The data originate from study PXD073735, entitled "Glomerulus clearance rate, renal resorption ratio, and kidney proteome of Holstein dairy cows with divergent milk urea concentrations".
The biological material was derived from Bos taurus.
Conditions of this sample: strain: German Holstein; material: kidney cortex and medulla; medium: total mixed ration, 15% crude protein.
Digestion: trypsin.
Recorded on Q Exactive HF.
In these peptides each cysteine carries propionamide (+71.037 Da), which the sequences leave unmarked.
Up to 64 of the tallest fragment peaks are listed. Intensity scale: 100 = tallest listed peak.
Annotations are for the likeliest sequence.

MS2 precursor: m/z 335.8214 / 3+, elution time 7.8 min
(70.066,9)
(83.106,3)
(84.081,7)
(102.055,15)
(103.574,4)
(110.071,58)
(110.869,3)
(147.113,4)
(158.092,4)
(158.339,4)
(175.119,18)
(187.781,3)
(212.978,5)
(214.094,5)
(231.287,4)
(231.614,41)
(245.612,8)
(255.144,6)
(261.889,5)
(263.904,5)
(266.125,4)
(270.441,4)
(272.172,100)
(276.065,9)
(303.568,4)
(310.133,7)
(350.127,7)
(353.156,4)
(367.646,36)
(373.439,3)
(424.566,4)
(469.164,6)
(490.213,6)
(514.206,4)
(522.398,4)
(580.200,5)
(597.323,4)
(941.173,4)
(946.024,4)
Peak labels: 70.066 is immonium P; 102.055 is immonium E; 110.071 is immonium H; 158.092 is y1-NH3; 175.119 is y1; 245.612 is b4^2; 255.144 is y2-NH3; 266.125 is b2; 272.172 is y2; 310.133 is b5^2; 353.156 is b3; 367.646 is b6^2; 490.213 is b4
Candidate sequences: {"HQSHEDPR": "99%"}
PTMs: none
Elemental formula: C40H60N16O15
Calculated monoisotopic mass: 1004.4424 Da
Bonds covered: 6 of 7
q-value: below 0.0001
Measured neutral mass: 1004.442 Da